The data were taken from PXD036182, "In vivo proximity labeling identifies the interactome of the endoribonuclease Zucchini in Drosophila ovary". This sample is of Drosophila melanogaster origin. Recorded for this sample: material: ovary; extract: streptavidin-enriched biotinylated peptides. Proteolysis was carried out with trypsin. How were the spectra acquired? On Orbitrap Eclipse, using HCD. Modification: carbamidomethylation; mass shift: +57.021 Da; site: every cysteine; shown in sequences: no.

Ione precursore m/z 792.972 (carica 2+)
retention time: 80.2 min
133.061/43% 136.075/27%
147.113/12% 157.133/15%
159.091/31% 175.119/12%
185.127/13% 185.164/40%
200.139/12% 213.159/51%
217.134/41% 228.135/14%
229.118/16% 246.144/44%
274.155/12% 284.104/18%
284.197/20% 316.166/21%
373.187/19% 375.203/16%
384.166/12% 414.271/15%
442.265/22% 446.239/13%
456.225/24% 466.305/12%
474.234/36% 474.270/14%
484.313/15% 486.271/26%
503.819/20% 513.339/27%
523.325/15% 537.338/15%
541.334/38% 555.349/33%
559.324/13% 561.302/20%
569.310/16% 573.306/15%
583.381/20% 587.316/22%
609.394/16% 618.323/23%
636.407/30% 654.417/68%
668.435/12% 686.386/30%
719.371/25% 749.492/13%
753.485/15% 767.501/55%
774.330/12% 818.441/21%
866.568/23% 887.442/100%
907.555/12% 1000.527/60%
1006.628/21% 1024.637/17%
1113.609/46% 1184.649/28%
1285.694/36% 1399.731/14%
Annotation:
133.061	y1+
185.164	a2+
213.159	b2+
228.135	y2-H2O+
229.118	y2-NH3+
246.144	y2+
284.197	b3+
316.166	internal PFA
373.187	internal GPFA
446.239	y4-H2O+
513.339	a6+
523.325	b6-H2O+
541.334	b6+
561.302	y5+
618.323	y6+
636.407	b7-H2O+
654.417	b7+
719.371	y7+
749.492	b8-H2O+
767.501	b8+
818.441	y8+
866.568	b9+
1006.628	b11-H2O+
1024.637	b11+
What it could be:
1. VLASGLLLVTGPFALN - 99%
PTMs: none
Calculated mass: 1583.9287 Da
Cleavages seen: 10 of 15
Organism: Drosophila melanogaster
Residues whose order the peaks leave open: V1-L2, S4-L6, P12-A14